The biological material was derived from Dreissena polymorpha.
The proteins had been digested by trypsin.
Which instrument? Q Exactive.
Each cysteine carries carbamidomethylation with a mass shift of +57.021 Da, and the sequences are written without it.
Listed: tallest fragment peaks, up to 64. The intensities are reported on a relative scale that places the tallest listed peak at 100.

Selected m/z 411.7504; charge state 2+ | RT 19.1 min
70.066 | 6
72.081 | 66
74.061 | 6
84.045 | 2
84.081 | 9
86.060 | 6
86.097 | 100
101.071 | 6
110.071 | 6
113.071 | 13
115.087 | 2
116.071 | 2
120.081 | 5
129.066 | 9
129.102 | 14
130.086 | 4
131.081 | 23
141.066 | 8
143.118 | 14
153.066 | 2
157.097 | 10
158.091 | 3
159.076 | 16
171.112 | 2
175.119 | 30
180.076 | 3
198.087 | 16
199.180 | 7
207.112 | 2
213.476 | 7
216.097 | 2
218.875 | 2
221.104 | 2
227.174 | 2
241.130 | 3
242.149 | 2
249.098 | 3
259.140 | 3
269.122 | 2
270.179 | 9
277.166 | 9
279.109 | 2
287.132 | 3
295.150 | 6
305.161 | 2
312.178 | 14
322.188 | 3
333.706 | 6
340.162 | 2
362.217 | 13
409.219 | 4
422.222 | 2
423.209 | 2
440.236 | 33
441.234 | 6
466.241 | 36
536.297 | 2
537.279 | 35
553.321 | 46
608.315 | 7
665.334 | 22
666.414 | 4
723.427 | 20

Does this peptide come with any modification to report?
No, nothing to report.

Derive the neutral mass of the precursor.
821.486 Da. Working: subtract the proton mass 1.00728 from the m/z, then multiply by 2.

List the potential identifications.
VGIIQHR, 99%

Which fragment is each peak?
| m/z | ion |
|---|---|
| 72.081 | immonium V |
| 84.045 | immonium Q-NH3 |
| 86.097 | immonium L/I |
| 101.071 | immonium Q |
| 110.071 | immonium H |
| 129.102 | a2 |
| 143.118 | int(GI-CO) |
| 157.097 | b2 |
| 158.091 | y1-NH3 |
| 171.112 | int(GI) |
| 175.119 | y1 |
| 199.180 | int(II-CO) |
| 227.174 | int(II) |
| 242.149 | int(IQ) |
| 270.179 | b3 |
| 277.166 | y4++ |
| 295.150 | y2-NH3 |
| 312.178 | y2 |
| 333.706 | y5++ |
| 362.217 | y6++ |
| 423.209 | y3-NH3 |
| 440.236 | y3 |
| 536.297 | y4-NH3 |
| 553.321 | y4 |
| 723.427 | y6 |
Apparently also in the isolation window: GTGAAGSFR [z=2] - b2 159.076, b3 216.097, y2 322.188, y3 409.219, y4 466.241, y5 537.279, y6 608.315, y7 665.334